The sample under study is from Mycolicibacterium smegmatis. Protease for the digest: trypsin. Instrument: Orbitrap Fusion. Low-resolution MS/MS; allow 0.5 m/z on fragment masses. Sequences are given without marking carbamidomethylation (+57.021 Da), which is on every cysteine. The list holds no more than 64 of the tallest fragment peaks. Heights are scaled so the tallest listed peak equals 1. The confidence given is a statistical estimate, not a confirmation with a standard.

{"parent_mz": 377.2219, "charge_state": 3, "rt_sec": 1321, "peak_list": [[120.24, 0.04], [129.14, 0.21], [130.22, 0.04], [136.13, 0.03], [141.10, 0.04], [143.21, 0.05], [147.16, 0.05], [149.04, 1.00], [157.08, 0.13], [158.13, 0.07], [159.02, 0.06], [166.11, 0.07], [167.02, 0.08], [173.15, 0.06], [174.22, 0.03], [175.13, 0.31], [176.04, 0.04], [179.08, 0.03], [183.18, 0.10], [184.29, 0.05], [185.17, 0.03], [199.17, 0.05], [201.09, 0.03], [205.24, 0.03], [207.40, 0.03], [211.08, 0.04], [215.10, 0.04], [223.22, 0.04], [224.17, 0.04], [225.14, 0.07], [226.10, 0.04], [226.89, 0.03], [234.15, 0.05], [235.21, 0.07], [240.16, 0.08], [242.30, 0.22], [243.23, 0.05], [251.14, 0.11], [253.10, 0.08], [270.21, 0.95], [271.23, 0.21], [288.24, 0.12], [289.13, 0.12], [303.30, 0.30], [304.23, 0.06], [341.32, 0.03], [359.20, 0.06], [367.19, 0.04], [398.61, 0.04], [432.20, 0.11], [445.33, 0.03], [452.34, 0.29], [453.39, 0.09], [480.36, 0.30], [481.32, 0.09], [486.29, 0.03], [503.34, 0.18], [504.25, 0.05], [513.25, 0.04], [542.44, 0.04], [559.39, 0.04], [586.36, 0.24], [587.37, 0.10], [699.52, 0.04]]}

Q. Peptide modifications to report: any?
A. Modified: yes (oxidation on M5).

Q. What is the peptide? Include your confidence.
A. RLPLM(ox)AEKR (0.99)

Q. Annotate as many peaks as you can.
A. 175.13 [y1], 303.30 [y2], 432.20 [y3], 503.34 [y4], 270.21 [b2], 367.19 [b3], 480.36 [b4], 157.08 [y1-H2O], 129.14 [a1], 242.30 [a2], 481.32 [b4 isotope], 504.25 [y4 isotope]

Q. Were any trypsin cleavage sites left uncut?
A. 2; cleavage was missed after R1 and K8.